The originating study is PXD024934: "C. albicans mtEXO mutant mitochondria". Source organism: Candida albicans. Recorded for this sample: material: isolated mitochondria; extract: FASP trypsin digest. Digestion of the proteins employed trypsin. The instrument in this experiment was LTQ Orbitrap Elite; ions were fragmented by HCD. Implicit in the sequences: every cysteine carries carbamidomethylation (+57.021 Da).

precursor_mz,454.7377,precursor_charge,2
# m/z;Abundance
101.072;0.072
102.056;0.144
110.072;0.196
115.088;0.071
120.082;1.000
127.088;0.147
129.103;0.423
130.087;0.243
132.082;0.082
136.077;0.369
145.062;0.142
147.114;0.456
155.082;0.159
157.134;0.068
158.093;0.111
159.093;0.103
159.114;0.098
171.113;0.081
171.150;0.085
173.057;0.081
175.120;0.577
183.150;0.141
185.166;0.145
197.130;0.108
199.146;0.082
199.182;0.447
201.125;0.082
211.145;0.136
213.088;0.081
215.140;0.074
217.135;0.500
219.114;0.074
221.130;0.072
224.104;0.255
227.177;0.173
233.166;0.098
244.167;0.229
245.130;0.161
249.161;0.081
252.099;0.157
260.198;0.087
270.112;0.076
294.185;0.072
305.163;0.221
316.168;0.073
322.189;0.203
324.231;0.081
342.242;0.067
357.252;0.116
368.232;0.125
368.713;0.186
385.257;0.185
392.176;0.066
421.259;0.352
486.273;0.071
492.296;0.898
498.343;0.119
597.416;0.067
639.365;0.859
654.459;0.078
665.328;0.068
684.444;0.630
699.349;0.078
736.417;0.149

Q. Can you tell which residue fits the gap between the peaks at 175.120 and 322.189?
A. Here the gap is 147.069, a match for phenylalanine (F) with its residue mass of 147.068.

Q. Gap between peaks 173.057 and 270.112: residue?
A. Observed 97.055, residue mass 97.053, matched to proline (P).

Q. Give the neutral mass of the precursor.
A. First m/z − 1.00728, then × 2: 907.461 Da.

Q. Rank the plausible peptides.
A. DGPFAVFR, confident, 99%

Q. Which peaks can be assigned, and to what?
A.
* 175.12 = y1
* 322.19 = y2
* 421.26 = y3
* 492.30 = y4
* 639.37 = y5
* 736.42 = y6
* 368.71 = y6^2
* 173.06 = b2
* 270.11 = b3
* 158.09 = y1-NH3
* 305.16 = y2-NH3
* 252.10 = b3-H2O
* 145.06 = a2
* 316.17 = int. PFA
* 120.08 = imm(F)

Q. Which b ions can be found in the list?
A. b2 and b3.

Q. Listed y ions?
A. y1, y2, y3, y4, y5 and y6.

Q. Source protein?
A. Mitochondrial fusion and transport protein UGO1 (CAALFM_C504170WA, A0A1D8PNW6), residues 263 to 270.

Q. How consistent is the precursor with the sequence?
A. A theoretical m/z of 454.7349 puts the error at +6.2 ppm.